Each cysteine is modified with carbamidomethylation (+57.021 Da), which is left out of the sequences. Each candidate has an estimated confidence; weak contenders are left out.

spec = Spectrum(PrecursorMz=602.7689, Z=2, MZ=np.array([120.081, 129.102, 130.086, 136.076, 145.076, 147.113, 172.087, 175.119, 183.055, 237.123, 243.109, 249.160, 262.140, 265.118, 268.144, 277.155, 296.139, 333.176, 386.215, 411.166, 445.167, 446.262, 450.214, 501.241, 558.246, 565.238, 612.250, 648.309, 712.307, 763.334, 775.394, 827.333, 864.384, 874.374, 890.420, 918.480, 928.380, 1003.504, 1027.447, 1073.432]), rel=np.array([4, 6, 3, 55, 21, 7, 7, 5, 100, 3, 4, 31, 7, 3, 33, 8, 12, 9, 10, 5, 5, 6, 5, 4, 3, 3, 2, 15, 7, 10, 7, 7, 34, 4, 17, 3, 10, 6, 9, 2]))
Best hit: IYTDFDQM[Oxidation]R, 99%
Chemical formula: C52H77N13O18S | Calculated mass: 1203.5230 Da | Mass error: +0.2 ppm | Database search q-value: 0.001 | Taxon: Spodoptera frugiperda | Measured neutral mass: 1203.523 Da | Order not fixed by the main ion series: I1-Y2, Q7-M8
Fragment annotation: imm(F) (120.081); imm(Y) (136.076); y1 (175.119); a2 (249.160); b2 (277.155); y3-CH4SO (386.215); y3 (450.214); y4-CH4SO (501.241); y4 (565.238); y5-CH4SO (648.309); y5 (712.307); y6-CH4SO (763.334); y6 (827.333); y7-CH4SO (864.384); y7 (928.380); y8-CH4SO (1027.447); y8-H2O (1073.432)

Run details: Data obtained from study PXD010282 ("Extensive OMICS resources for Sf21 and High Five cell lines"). The study's record names Spodoptera frugiperda and Trichoplusia ni. Experimental condition: strain: Sf21; material: cells; extract: tryptic peptides, high pH reversed-phase prefractionated; method: MaxQuant Andromeda peak list, HCD FTMS. Protein cleavage by trypsin. Peaks come from MaxQuant's processed lists, in which most multiply charged fragments are given as 1+.